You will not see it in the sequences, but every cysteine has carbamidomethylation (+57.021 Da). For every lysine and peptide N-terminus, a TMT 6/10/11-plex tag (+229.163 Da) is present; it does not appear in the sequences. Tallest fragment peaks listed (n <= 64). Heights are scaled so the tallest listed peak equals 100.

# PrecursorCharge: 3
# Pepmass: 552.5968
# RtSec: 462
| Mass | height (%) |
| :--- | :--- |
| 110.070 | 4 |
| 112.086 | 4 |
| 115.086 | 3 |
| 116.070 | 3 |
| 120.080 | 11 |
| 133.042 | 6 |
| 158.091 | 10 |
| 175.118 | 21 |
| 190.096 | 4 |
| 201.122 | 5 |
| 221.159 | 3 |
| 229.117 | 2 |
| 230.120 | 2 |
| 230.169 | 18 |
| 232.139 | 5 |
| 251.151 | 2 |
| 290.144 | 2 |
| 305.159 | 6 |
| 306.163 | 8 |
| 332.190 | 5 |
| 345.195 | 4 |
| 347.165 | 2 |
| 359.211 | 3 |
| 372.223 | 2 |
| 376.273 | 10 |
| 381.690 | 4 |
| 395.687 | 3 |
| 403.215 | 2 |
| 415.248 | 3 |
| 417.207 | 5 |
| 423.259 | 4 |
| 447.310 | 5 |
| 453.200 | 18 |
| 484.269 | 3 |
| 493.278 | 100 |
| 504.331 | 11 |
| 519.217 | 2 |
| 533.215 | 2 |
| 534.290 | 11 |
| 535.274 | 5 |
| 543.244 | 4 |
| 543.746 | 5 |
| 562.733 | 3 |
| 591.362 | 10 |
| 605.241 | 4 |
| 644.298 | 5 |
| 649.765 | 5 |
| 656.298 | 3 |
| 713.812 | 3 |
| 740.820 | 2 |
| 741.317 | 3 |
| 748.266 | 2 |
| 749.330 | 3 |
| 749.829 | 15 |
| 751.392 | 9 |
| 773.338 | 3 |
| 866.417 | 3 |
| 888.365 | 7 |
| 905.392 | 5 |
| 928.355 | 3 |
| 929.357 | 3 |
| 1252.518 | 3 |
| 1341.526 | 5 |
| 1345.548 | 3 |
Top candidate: DRCEDCSGAK 99%
Modified residues: only the fixed ones | Calculated monoisotopic mass: 1654.7809 Da | Explained intensity: 31% | Backbone bonds with an ion: 8 of 9 | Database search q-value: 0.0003 | Observed mass: 1654.769 Da
Fragment annotation:
| m/z | ion |
|---|---|
| 376.27 | y1 +K |
| 447.31 | y2 +A |
| 504.33 | y3 +G |
| 591.36 | y4 +S |
| 751.39 | y5 +C |
| 866.42 | y6 +D |
| 656.30 | y9^2 +RCE |
| 345.20 | b1 +D |
| 251.15 | b2^2 +R |
| 395.69 | b4^2 +CE |
| 905.39 | b5 +D |
| 453.20 | b5^2 |
| 533.22 | b6^2 +C |
| 605.24 | b8^2 +SG |
| 484.27 | b2-17 |
| 644.30 | b3-17 |
| 773.34 | b4-17 |
| 888.37 | b5-17 |
| 112.09 | Imm-R-17 |
| 133.04 | Imm-C(cam) |
| 230.17 | cleaved tag |

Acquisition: The enzyme used for digestion was trypsin. Fragmented using HCD.